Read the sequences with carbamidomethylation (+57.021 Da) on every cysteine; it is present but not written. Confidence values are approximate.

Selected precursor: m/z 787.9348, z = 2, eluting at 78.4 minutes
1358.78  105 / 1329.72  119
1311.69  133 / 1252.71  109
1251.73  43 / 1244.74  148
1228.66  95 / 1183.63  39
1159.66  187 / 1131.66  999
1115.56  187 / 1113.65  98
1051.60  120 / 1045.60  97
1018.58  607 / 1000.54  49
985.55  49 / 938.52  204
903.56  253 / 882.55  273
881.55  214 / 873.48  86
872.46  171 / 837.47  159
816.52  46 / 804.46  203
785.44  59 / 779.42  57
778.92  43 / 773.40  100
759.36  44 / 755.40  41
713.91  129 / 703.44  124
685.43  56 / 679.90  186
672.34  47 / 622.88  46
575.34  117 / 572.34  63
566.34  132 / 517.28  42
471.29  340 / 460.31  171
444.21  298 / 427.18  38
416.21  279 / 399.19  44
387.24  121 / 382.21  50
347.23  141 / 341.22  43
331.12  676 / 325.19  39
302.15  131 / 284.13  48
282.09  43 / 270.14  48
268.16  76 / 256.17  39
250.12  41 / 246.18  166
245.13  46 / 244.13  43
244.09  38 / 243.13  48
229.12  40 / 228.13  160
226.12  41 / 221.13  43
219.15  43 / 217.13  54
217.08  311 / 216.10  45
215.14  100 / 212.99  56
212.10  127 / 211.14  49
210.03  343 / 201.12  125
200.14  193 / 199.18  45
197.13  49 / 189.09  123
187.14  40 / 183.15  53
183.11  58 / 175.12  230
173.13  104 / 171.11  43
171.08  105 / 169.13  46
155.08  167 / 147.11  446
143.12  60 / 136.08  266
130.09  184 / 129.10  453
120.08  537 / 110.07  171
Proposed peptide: SENILN(+0.98)SLKDITVK
Match confidence: secure
Mods: deamidation on N6 | Formula: C68H119N17O25 | Monoisotopic mass: 1573.8563 Da | Mass error: -0.8 ppm | Share of listed intensity explained: 56% | Bonds covered: 12 of 13 | Source protein: Collagen alpha-6(VI) chain (COL6A6, A6NMZ7) | Precursor neutral mass: 1573.855 Da | Residues the ladder does not order: S1-E2
Peaks accounted for: 129.10 = y1-H2O | 130.09 = y1-NH3 | 147.11 = y1 | 173.13 = int. SL-CO | 183.11 = int. SL-H2O | 187.14 = int. IT-CO | 189.09 = a2 | 197.13 = int. IT-H2O | 200.14 = int. NI-CO | 201.12 = int. SL | 215.14 = int. IT | 216.10 = int. EN-CO | 217.08 = b2 | 228.13 = int. NI | 229.12 = int. LN(+0.98) | 244.09 = int. EN | 244.13 = int. KD | 246.18 = y2 | 331.12 = b3 | 341.22 = int. NIL | 347.23 = y3 | 416.21 = a4 | 427.18 = b4-NH3 | 444.21 = b4 | 460.31 = y4 | 566.34 = y10 2+ | 575.34 = y5 | 622.88 = y11 2+ | 679.90 = y12 2+ | 685.43 = y6-H2O | 703.44 = y6 | 759.36 = b7 | 779.42 = p-NH3 2+ | 816.52 = y7 | 903.56 = y8 | 1000.54 = b9 | 1018.58 = y9 | 1113.65 = y10-H2O | 1115.56 = b10 | 1131.66 = y10 | 1228.66 = b11 | 1244.74 = y11 | 1311.69 = b12-H2O | 1358.78 = y12

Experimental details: The sample material stems from Homo sapiens. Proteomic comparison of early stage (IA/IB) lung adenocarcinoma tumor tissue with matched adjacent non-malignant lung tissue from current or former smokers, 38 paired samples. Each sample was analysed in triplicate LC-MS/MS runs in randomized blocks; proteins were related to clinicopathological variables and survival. Experimental condition: material: lung tissue; clinical group: lung adenocarcinoma tumor; method: nanoLC-MS/MS, Q Exactive Plus, data-dependent, label-free. Tandem mass spectra were obtained by HCD.